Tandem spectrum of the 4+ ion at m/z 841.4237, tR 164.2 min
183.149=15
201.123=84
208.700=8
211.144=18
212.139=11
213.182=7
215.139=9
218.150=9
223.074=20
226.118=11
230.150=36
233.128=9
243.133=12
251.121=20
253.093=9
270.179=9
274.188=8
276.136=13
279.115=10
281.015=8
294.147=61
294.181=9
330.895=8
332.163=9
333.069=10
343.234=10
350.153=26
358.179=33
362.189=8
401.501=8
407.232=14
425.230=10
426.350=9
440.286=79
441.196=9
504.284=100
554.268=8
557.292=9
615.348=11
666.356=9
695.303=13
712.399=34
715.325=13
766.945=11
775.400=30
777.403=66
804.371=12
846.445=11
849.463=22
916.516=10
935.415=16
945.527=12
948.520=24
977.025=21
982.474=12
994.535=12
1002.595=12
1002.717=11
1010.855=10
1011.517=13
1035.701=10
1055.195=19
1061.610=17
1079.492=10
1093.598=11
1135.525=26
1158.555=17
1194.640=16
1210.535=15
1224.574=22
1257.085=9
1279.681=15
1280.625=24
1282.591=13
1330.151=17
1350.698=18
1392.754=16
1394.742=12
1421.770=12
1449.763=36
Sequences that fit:
* TVMFAIDHGYFQGPTTGLERPDVNIVPLM[+15.9949]K [0.90]
PTMs: oxidation on M29
Elemental formula: C152H236N38O44S2
Theoretical neutral mass: 3361.6839 Da
Error: -5.4 ppm
Explained intensity: 40%
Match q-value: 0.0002
Species: Chlorobaculum tepidum
Order taken from the database: T1-V2, F4-Y10, P14-T15, T16-V26, M29-K30
Labelled peaks: y4 504.284, b2 201.123, y4-CH4SO 440.286, y2 294.147, y2-CH4SO 230.150, internal PLM[+15.9949] 358.179, b10 1135.525, internal MFA 350.153, y17 2+ 948.520, y15 2+ 849.463, y18 2+ 977.025, y3 407.232, y2-H2O 276.136, b11 1282.591, y3-CH4SO 343.234, y17-CH4SO 2+ 916.516, b3 332.163

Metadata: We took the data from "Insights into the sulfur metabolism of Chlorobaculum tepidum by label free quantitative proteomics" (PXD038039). Organism of origin: Chlorobaculum tepidum TLS. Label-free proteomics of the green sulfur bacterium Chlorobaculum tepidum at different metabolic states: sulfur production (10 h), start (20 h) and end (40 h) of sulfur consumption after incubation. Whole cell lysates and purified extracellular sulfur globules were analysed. Experimental condition: material: whole cell lysate; time: 20 hours post incubation. Digestion of the proteins employed trypsin. Dissociation method: HCD.